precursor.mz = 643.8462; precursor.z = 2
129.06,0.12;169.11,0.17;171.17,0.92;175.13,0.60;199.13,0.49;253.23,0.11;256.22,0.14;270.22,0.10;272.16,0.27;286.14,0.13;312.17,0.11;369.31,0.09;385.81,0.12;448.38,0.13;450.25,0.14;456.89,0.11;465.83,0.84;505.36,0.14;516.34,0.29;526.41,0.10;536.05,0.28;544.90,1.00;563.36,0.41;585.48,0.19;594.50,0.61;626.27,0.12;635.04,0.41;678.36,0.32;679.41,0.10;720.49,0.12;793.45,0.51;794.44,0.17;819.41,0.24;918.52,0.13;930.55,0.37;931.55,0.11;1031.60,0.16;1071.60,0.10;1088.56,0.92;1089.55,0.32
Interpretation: VVGTHDDLFKR (0.99)
PTMs: none | Formula: C57H91N17O17 | Error: -0.0 ppm | Intensity explained: 82% | Backbone bonds with an ion: 9 of 10 | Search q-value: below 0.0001 | Protein's organism: Mycolicibacterium smegmatis
Fragment matches: 171.17 a2, 175.13 y1, 199.13 b2, 256.22 b3, 286.14 y2-NH3, 450.25 y3, 456.89 y7-H2O²⁺, 465.83 y7²⁺, 516.34 y8²⁺, 544.90 y9²⁺, 563.36 y4, 585.48 y10-H2O²⁺, 594.50 y10²⁺, 635.04 precursor-H2O²⁺, 678.36 y5, 679.41 y5 iso1, 793.45 y6, 794.44 y6 iso1, 819.41 b8-H2O, 930.55 y7, 931.55 y7 iso1, 1031.60 y8, 1071.60 y9-NH3, 1088.56 y9, 1089.55 y9 iso1

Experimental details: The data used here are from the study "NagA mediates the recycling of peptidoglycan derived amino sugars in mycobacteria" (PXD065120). The sample analysed here came from Mycolicibacterium smegmatis. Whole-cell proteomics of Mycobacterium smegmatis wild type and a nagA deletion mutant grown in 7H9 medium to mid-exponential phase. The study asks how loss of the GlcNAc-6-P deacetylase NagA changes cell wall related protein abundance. The sample: material: whole cells; medium: Middlebrook 7H9; time: mid-exponential phase (OD600 0.8); genotype: nagA deletion mutant. The digest was prepared with trypsin. MS instrument: Orbitrap Fusion. Fragment masses are of low resolution, good to about 0.5 m/z.